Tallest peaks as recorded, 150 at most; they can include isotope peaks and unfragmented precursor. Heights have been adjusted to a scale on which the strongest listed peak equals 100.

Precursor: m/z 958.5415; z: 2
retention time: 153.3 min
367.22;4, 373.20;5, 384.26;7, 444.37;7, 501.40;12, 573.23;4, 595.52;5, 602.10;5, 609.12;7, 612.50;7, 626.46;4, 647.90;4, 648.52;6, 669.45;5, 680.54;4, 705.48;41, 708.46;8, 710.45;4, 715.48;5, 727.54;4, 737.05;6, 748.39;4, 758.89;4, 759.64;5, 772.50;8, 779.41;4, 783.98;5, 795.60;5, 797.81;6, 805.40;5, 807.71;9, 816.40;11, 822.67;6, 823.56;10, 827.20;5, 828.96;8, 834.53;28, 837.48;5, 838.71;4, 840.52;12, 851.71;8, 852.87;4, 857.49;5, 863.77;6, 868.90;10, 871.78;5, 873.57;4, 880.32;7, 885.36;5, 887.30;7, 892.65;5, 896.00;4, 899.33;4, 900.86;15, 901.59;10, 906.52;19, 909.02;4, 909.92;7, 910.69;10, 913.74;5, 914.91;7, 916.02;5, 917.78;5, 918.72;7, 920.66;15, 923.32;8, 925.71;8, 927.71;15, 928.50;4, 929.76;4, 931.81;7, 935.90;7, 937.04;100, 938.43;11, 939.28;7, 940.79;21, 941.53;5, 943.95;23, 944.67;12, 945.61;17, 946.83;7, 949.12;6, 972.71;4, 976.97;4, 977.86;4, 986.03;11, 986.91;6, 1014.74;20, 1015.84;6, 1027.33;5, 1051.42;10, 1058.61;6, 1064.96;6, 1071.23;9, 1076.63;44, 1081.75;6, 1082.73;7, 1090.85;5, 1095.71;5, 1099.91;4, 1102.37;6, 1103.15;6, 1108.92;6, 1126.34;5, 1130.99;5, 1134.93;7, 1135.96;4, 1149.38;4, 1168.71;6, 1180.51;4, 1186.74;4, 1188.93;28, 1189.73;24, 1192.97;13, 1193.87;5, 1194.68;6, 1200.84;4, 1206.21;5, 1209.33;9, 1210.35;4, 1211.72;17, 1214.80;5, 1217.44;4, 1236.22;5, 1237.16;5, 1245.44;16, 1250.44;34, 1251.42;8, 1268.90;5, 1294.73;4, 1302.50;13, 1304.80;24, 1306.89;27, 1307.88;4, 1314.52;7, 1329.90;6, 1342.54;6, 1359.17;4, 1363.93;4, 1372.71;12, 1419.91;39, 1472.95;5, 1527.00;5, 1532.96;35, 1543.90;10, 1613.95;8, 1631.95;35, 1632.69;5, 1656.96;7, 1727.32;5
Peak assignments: y4 444.37; y5 +G 501.40; y6 +F 648.52; y7 +G 705.48; y8 +E 834.53; y10 +IE 1076.63; y11 +L 1189.73; y12 +D 1304.80; y13 +D 1419.91; y14 +L 1532.96; y15 +V 1631.95; b3 +[+43.0058]-KIV 384.26; b5 +LD 612.50; b6 +D 727.54; b7 +L 840.52; b9 +IE 1082.73; b10 +E 1211.72; b13 +GFG 1472.95; b14 +A 1543.90; b14^2 772.50; b15 +L 1656.96; y9-H2O 945.61; y10-H2O 1058.61; y15-H2O 1613.95; y15-H2O^2 807.71; b3-NH3 367.22; b7-NH3 823.56; b10-NH3 1194.68
Interpretation: [+43.0058]-KIVLDDLIEEGFGALIK
Probability: 0.65
Other contenders: K[+43.0058]IVLDDLIEEGFGALIK (0.20)
The doubt is over which residue is modified.
Protein's organism: Bacillus subtilis
Observed mass: 1915.068 Da

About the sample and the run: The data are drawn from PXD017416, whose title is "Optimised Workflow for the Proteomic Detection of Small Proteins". This sample is of Bacillus subtilis subsp. subtilis str. 168 origin. Cells sonicated; optional small-protein enrichment on 8.5 nm pore styrene-divinylbenzene resin; TCEP/iodoacetamide; digestion with trypsin, Lys-C or Arg-C (RapiGest in main experiment); C18 tips; nanoLC C18 20 cm; top20 CID on Orbitrap Elite or top10 HCD on Q Exactive. Recorded for this sample: strain: 168 trp+; material: cells; extract: Lys-C digest; method: LTQ Orbitrap Elite, CID. Digestion enzyme: trypsin. Fragmentation technique: CID. Fragment tolerance: 0.5 m/z.